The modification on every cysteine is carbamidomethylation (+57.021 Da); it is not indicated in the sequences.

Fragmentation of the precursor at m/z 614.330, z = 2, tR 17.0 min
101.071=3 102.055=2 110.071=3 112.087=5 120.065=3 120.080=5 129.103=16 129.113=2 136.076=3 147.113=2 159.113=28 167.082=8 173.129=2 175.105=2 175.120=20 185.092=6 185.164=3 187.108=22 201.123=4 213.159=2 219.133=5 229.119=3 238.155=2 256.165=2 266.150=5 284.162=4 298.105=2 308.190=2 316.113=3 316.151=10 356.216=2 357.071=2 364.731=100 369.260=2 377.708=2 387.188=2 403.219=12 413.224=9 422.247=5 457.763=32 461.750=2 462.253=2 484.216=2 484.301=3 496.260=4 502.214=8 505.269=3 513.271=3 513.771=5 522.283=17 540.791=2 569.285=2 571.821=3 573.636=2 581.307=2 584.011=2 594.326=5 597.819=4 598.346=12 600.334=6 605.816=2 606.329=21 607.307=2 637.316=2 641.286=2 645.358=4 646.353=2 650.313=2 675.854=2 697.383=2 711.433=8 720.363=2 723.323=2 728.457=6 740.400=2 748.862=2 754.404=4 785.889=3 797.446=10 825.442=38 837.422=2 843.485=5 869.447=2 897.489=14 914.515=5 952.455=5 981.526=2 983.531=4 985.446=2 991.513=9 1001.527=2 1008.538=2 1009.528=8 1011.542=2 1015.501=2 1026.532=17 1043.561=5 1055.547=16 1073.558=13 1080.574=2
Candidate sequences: {"VLRAPCGAPSVT": 0.99}
Chemical formula: C52H90N16O16S
Calculated monoisotopic mass: 1226.6441 Da
Intensity explained: 21%
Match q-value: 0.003
From protein: Outer dense fiber protein 2 (ODF2, Q5BJF6)
Location: 28-39
Taxon: Homo sapiens
Cleavage: one end was not made by the enzyme
Assigned peaks: 120.065 y(1); 219.133 y(2); 403.219 y(4); 1015.501 y(10); 213.159 b(2); 369.260 b(3); 697.383 b(6); 754.404 b(7); 377.708 b(7)++; 825.442 b(8); 413.224 b(8)++; 461.750 b(9)++; 1009.528 b(10); 505.269 b(10)++; 102.055 y(1)-H2O; 201.123 y(2)-H2O; 513.271 y(6)-H2O; 991.513 b(10)-H2O; 496.260 b(10)-H2O++; 185.164 a(2); 797.446 a(8); 981.526 a(10); 605.816 precursor-NH3++; 112.087 immonium R-NH3; 129.113 immonium R

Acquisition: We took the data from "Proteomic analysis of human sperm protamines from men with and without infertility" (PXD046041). The sample was obtained from Homo sapiens. The sample: material: sperm; extract: acid-extracted protamines, gel bands of protamine 1 and 2. The proteins were cleaved with trypsin. The experiment used Orbitrap Fusion Lumos as its mass spectrometer.